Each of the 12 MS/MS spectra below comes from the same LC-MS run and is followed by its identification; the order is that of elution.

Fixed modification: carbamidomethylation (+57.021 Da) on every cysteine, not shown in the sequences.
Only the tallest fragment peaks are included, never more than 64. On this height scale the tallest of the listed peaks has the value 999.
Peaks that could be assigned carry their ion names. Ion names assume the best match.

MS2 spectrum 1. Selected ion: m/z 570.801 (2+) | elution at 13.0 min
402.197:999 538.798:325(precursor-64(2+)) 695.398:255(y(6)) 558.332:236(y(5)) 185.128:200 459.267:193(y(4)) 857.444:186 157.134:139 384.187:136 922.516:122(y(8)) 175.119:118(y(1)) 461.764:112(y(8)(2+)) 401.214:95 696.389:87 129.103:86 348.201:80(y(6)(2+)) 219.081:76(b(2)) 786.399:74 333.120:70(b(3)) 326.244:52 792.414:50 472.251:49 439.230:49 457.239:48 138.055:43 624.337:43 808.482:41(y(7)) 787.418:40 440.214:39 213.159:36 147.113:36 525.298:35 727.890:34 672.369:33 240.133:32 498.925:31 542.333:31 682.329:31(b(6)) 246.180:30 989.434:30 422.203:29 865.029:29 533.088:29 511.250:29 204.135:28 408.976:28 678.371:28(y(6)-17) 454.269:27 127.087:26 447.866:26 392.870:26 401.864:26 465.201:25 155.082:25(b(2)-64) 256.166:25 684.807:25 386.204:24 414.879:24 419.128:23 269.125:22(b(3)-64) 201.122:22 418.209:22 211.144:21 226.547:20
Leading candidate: AM[Oxidation]NLHVGNLR
Estimated probability: 99%
Source protein: Tyrosine-protein phosphatase non-receptor type 23 (PTPN23, Q9H3S7); Location: 518-527; Taxon: Homo sapiens

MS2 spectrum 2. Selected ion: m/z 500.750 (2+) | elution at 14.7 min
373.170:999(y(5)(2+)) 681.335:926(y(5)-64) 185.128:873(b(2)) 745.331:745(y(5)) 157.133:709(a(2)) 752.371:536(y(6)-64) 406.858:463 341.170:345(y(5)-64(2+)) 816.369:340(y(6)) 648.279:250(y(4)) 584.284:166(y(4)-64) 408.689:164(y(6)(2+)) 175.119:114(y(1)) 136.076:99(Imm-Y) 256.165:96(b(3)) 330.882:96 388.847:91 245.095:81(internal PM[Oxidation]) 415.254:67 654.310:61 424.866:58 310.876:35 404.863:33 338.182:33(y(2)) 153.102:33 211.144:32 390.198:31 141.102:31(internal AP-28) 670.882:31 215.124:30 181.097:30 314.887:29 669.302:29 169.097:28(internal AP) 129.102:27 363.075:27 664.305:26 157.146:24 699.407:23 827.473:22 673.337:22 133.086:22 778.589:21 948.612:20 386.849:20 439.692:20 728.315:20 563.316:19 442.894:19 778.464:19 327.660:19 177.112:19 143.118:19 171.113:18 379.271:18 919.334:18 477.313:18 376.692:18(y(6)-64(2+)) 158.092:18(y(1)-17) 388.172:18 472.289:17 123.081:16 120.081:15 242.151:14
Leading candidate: ALAPM[Oxidation]YYR
Estimated probability: 98%
Source protein: Ras-related protein Rab-22A (RAB22A, Q9UL26); Location: 69-76; Taxon: Homo sapiens

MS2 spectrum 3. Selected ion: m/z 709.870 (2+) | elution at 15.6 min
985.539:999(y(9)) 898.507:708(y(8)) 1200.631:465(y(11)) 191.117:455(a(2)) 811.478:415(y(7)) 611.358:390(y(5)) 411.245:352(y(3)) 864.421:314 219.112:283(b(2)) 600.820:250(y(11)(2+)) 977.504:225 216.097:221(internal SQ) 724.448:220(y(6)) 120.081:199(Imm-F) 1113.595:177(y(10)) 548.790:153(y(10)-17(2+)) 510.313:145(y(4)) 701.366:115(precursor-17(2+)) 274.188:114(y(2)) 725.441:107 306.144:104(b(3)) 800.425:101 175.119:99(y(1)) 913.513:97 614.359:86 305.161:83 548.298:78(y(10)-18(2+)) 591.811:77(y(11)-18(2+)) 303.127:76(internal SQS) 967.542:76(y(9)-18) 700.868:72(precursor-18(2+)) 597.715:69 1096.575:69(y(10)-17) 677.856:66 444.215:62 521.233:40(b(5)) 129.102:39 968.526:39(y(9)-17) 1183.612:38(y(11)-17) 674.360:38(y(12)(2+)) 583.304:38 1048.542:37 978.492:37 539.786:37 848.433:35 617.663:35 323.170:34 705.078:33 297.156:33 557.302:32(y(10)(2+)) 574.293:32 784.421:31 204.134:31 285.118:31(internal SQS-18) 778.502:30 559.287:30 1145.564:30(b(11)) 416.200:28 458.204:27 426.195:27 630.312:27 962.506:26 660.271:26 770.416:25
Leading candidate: AFSQSSSLTVHVR
Estimated probability: 99%
Source protein: Zinc finger protein OZF (ZNF146, Q15072); Location: 220-232; Taxon: Homo sapiens

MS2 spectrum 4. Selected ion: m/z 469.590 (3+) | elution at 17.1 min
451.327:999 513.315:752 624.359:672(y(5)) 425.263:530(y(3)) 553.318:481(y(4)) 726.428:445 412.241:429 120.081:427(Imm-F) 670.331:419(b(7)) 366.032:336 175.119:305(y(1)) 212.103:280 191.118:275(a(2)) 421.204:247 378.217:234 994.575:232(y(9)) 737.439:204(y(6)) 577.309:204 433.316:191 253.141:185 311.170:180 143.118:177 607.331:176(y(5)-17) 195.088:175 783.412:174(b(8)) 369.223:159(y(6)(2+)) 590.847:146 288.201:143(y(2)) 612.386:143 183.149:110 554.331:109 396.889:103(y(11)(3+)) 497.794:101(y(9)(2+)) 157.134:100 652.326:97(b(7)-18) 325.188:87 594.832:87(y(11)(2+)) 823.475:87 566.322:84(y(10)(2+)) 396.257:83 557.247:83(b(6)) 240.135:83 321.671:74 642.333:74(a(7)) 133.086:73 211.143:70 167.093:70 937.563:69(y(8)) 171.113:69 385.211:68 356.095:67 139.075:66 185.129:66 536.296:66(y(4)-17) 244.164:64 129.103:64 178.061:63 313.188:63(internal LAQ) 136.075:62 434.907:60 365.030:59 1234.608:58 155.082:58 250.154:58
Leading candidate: AFGHGSLLAQHLR
Estimated probability: 90%
Source protein: Zinc finger protein 358 (ZNF358, Q9NW07); Location: 243-255; Taxon: Homo sapiens

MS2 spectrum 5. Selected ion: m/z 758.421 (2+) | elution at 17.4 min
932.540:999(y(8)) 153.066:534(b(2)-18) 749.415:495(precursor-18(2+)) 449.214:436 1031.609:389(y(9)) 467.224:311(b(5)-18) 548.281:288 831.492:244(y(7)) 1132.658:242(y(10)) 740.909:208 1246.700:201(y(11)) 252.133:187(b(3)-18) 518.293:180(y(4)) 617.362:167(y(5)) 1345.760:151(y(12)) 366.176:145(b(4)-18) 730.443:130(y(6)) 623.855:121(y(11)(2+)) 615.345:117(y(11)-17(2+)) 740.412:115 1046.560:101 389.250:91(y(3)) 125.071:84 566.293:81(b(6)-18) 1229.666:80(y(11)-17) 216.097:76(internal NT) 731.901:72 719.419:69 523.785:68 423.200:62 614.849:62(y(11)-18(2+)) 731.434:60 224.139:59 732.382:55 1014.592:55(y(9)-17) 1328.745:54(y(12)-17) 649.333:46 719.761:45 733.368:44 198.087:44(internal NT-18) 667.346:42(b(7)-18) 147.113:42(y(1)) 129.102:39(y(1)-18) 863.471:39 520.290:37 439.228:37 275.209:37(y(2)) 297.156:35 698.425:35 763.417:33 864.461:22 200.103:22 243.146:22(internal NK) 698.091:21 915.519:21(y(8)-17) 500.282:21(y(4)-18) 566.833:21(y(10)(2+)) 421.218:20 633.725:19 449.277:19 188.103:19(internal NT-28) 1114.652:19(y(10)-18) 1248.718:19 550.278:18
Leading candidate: [Acetyl]-AGVNTVTTLVENKK
Estimated probability: 99%
Source protein: Large ribosomal subunit protein eL8 (RPL7A, P62424); Location: 138-151; Taxon: Homo sapiens

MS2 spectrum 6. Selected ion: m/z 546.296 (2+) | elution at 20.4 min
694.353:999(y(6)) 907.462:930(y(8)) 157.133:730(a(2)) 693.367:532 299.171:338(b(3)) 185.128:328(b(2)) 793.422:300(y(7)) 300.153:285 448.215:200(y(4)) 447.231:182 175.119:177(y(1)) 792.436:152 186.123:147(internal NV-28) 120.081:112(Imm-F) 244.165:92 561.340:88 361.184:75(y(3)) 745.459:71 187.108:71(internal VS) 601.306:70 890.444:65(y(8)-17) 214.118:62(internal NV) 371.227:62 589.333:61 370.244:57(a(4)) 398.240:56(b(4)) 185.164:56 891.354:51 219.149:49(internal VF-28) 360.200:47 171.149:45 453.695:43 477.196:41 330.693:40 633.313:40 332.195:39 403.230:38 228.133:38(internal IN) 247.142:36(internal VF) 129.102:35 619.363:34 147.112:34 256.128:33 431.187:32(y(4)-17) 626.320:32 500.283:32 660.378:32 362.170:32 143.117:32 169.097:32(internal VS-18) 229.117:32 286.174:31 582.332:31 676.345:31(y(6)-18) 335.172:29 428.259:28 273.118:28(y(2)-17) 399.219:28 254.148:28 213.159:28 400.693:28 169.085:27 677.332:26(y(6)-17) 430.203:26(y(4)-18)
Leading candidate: AINVFVSAN[Deamidated]R
Estimated probability: 99%
Source protein: Programmed cell death protein 10 (PDCD10, Q9BUL8); Location: 187-196; Taxon: Homo sapiens

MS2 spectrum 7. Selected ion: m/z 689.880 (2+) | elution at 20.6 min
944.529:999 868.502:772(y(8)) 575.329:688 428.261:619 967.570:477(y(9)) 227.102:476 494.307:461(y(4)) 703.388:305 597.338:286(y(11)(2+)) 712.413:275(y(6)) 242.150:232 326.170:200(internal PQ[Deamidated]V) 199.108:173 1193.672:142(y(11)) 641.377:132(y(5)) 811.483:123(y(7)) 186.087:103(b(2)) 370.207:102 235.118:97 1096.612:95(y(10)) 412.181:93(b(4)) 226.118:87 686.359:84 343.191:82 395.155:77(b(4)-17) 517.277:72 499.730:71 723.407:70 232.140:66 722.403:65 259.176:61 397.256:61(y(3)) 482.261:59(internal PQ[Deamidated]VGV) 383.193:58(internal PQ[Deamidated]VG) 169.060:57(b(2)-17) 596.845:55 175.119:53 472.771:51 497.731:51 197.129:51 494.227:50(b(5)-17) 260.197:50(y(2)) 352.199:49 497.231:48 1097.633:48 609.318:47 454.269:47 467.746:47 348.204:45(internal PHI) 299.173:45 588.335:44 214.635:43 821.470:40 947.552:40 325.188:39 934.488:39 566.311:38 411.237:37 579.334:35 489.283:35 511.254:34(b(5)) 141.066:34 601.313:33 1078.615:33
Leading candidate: ANPQ[Deamidated]VGVAFPHIK
Estimated probability: 99%
Source protein: X-ray repair cross-complementing protein 5 (XRCC5, P13010); Location: 401-413; Taxon: Homo sapiens

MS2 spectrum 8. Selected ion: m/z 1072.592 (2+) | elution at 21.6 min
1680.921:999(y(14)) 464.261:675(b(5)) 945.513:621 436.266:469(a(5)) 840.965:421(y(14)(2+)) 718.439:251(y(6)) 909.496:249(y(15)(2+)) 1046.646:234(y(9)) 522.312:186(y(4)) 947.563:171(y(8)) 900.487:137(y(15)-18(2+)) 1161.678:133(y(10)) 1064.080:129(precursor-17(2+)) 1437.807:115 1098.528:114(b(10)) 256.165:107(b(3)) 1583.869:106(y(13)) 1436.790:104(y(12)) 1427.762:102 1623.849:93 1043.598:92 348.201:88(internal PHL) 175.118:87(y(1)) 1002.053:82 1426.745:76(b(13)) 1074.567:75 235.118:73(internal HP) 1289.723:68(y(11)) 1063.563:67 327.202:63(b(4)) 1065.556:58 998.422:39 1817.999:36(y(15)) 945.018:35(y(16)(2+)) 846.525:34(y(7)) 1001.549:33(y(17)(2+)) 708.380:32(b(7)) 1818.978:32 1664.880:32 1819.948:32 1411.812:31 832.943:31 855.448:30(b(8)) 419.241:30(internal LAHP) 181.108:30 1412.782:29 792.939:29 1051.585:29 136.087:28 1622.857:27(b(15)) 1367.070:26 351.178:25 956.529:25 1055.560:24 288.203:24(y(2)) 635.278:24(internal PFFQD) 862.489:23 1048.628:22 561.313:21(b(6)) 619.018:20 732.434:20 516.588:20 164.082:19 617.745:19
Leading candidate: AALAHPFFQDVTKPVPHLR
Estimated probability: 99%
Source protein: Cyclin-dependent kinase 2 (CDK2, P24941); Location: 279-297; Taxon: Homo sapiens

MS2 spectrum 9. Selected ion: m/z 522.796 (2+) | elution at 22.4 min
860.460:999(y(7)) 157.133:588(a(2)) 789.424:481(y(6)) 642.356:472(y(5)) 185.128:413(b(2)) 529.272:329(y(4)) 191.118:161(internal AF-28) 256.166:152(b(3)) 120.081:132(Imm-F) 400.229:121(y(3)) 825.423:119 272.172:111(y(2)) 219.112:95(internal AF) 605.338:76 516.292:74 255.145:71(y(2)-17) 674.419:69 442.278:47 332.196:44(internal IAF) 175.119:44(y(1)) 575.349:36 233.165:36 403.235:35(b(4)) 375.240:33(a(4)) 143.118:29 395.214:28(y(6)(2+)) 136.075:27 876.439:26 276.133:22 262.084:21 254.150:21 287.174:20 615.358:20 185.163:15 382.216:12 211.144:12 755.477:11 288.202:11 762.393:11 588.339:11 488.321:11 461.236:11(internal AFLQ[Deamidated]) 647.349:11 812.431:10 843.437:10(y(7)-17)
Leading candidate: AIAFLQ[Deamidated]QPR
Estimated probability: 99%
Source protein: Trifunctional purine biosynthetic protein adenosine-3 (GART, P22102); Location: 425-433; Taxon: Homo sapiens

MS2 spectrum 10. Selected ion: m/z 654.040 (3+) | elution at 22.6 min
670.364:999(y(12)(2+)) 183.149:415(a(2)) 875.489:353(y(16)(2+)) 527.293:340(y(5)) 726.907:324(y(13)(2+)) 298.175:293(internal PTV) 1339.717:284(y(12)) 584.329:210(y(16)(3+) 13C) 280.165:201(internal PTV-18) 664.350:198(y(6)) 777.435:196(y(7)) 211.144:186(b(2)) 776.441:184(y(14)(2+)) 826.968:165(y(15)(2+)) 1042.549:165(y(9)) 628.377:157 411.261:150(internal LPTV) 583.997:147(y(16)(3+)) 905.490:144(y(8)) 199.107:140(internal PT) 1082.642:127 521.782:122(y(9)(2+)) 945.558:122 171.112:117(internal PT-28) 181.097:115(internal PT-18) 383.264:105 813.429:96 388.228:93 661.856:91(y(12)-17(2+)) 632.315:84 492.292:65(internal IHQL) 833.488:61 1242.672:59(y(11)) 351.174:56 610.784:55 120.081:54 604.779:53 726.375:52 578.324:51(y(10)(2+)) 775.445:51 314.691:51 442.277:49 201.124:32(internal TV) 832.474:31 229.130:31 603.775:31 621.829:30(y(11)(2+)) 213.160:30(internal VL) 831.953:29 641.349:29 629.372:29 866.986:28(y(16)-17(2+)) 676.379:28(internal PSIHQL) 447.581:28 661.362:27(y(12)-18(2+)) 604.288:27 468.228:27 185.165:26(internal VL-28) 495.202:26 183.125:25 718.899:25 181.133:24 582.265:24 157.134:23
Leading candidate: PLPTVLPSIHQLHPASPR
Estimated probability: 99%
Source protein: HAUS augmin-like complex subunit 5 (HAUS5, O94927); Location: 472-489; Taxon: Homo sapiens

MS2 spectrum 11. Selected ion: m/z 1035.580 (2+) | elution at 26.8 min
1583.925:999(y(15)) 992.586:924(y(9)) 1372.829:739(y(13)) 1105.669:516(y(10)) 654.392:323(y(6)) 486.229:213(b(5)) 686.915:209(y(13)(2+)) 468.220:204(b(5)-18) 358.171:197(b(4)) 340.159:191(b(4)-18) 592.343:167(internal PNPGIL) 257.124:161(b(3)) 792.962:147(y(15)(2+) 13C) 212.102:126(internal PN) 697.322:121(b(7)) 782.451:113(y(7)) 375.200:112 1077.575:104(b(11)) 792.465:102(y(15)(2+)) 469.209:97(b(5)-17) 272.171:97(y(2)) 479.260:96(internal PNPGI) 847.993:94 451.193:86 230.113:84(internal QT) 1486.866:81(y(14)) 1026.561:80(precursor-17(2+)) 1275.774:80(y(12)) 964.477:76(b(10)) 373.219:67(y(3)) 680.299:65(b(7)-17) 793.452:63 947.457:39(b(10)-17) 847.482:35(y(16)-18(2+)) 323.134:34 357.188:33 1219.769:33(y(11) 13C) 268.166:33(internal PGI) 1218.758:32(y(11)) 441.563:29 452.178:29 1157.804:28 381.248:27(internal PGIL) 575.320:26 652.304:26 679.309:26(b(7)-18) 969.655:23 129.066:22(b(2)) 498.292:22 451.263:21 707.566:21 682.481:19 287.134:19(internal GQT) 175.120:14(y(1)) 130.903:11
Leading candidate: AGQTQPNPGILPIQPALTPR isolated at M+1
Estimated probability: 90%
Source protein: AP2-associated protein kinase 1 (AAK1, Q2M2I8); Location: 372-391; Taxon: Homo sapiens

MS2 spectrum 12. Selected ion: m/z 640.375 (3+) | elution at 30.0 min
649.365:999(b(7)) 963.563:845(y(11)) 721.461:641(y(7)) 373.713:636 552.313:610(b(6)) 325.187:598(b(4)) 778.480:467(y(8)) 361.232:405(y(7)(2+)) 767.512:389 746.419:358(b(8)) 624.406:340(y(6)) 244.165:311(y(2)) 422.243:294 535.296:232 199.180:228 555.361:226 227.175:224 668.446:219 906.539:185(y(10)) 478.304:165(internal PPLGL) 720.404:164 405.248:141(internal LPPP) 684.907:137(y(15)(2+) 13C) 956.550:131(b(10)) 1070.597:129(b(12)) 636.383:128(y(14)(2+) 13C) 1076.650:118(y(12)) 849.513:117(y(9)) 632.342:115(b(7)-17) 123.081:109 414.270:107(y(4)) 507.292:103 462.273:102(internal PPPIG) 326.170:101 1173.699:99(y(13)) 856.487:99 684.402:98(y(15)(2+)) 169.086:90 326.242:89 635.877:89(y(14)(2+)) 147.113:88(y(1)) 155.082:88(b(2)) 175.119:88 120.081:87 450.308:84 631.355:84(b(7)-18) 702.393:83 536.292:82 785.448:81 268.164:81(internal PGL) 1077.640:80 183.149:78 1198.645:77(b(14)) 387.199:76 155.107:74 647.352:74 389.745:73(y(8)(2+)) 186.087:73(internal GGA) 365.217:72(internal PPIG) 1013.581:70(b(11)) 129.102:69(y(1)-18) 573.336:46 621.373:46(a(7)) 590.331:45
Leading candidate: GPGLNLPPPIGGAGPPLGLPK
Estimated probability: 95%
Source protein: Proline-rich protein PRCC (PRCC, Q92733); Location: 117-137; Taxon: Homo sapiens

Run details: Derived from Homo sapiens. The sample: run type: fraction series; strain: HEK293; material: cells; fraction: 21. Digested with trypsin. The fragments were produced by HCD.